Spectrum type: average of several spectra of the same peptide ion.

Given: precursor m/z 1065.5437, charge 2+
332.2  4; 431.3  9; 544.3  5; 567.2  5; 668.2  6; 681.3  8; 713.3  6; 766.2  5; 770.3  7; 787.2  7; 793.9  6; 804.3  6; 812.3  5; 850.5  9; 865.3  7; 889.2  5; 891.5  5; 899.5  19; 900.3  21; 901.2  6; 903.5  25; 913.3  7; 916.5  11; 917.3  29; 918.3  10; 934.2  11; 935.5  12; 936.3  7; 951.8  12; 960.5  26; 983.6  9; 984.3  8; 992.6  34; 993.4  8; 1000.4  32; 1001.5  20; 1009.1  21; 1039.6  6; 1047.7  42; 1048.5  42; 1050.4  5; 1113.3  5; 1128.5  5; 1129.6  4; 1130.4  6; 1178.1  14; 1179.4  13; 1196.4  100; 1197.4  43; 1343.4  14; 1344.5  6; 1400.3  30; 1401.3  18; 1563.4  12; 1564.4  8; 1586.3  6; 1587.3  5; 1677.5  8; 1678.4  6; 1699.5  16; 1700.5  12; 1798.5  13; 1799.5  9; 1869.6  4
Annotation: 544.3 y5; 681.3 y6; 812.3 y7; 913.3 y8; 1000.4 y9; 1196.4 y11; 1343.4 y12; 1400.3 y13; 1563.4 y14; 1677.5 y15; 903.5 y17(2+); 960.5 y18(2+); 1009.1 y19(2+); 567.2 b6; 787.2 b8; 934.2 b9; 1130.4 b11; 1586.3 b15; 1699.5 b16; 1798.5 b17; 1869.6 b18; 935.5 b18(2+); 992.6 b19(2+); 1179.4 y11-NH3; 770.3 b8-NH3; 917.3 b9-NH3; 1113.3 b11-NH3; 918.3 b9-NH3+i; 1001.5 y9+i; 1197.4 y11+i; 1344.5 y12+i; 1401.3 y13+i; 1564.4 y14+i; 1587.3 b15+i; 1678.4 y15+i; 1700.5 b16+i; 1799.5 b17+i
Call: LPNGANYGFPVSTMHIVANK
Match confidence: 99%
Share of listed intensity explained: 68%; From protein: Glycine betaine/proline betaine-binding periplasmic protein (proX, P0AFM2); Protein's organism: Escherichia coli; Stretches of unproven order: G4-A5, P10-V11

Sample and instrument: This one is from Escherichia coli. Peptide fragmentation: CID. Fragments were measured at unit resolution, so match them within 0.5 m/z.